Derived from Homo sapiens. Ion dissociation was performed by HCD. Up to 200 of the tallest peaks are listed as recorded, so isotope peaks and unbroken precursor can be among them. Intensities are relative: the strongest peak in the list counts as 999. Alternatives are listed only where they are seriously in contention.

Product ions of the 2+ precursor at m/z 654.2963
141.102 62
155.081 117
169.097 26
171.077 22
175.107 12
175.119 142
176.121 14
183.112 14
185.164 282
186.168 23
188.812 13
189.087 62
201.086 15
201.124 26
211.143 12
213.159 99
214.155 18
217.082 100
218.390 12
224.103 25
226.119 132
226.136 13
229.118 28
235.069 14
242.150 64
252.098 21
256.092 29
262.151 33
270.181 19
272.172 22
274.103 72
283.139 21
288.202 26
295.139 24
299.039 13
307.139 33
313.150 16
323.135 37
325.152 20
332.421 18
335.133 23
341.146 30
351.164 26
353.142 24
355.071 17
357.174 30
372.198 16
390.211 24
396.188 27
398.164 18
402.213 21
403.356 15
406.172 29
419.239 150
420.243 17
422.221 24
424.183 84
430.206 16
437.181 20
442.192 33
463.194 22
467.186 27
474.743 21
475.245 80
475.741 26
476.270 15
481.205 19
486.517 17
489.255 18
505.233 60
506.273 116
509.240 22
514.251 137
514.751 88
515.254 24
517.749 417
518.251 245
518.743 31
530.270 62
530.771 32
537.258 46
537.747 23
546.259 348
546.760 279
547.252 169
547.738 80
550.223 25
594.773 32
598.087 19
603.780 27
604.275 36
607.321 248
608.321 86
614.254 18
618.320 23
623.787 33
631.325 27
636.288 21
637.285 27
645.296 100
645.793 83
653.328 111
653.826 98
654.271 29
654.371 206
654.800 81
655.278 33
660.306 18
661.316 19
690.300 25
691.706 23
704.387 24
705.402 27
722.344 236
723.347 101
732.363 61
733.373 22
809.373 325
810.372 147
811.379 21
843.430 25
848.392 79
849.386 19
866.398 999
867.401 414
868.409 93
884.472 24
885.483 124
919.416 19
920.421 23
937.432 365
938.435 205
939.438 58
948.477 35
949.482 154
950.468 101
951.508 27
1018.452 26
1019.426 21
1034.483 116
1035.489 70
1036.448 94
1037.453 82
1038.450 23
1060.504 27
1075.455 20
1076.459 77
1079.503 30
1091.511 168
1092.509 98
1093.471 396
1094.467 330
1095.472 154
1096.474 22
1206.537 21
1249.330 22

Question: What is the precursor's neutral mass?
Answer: The calculation (m/z − 1.00728) × 2 returns 1306.578 Da.

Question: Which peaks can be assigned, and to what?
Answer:
141.102 → PA-CO internal
155.081 → GP internal
169.097 → PA internal
175.119 → y1
176.121 → y1 isotope
189.087 → a2
217.082 → b2
226.119 → GPA internal
256.092 → b3-H2O
274.103 → b3
283.139 → GPAG internal
313.150 → PAGS internal
341.146 → DGPA internal
353.142 → b4-H2O
396.188 → y7-H2O++
402.213 → y3-NH3
419.239 → y3
420.243 → y3 isotope
424.183 → b5-H2O
442.192 → b5
481.205 → b6-H2O
506.273 → y4
509.240 → y10-NH3++
517.749 → y10++
518.251 → y10++ isotope
537.258 → y11-H2O++
537.747 → y11-NH3++
546.259 → y11++
546.760 → y11++ isotope
594.773 → y12-H2O++
607.321 → y5
608.321 → y5 isotope
645.296 → precursor-H2O++
645.793 → precursor-H2O++ isotope
722.344 → y6
723.347 → y6 isotope
809.373 → y7
810.372 → y7 isotope
811.379 → y7 2nd isotope
848.392 → y8-H2O
866.398 → y8
867.401 → y8 isotope
868.409 → y8 2nd isotope
937.432 → y9
938.435 → y9 isotope
939.438 → y9 2nd isotope
1034.483 → y10
1035.489 → y10 isotope
1091.511 → y11
1092.509 → y11 isotope
1206.537 → y12

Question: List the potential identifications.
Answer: {"TDGPAGSDTSPFR": "almost certain, 99%"}